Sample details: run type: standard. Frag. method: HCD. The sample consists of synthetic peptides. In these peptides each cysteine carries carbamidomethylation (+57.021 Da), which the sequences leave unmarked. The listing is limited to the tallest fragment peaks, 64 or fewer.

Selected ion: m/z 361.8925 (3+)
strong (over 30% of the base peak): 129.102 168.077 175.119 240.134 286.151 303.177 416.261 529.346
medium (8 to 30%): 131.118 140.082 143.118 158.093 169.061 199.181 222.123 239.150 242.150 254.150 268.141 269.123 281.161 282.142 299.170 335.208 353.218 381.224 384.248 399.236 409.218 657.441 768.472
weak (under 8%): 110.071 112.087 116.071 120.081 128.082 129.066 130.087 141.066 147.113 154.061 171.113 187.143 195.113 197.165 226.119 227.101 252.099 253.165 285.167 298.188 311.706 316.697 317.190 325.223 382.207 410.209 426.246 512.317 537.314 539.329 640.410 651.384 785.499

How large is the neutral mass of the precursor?
The calculation (m/z − 1.00728) × 3 returns 1082.656 Da.

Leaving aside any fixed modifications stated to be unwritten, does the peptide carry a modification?
None to report.

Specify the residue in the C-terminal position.
R = arginine.

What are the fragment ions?
y1 175.119, y2 303.177, y3 416.261, y4 529.346, y5 657.441, y6 785.499, b3 299.170, y2-H2O 285.167, y2-NH3 286.151, y3-NH3 399.236, y4-NH3 512.317, y5-NH3 640.410, y6-NH3 768.472, b2-H2O 168.077, b2-NH3 169.061, b3-H2O 281.161, b3-NH3 282.142, b4-H2O 409.218, b5-H2O 537.314, b6-NH3 651.384, a2 158.093, internal GI-CO 143.118, internal GI 171.113, internal IQ 242.150, immonium R-NH3 112.087

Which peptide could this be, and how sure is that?
QGIQKLLQR
How sure: near certain, 99%
Other possibilities: none in contention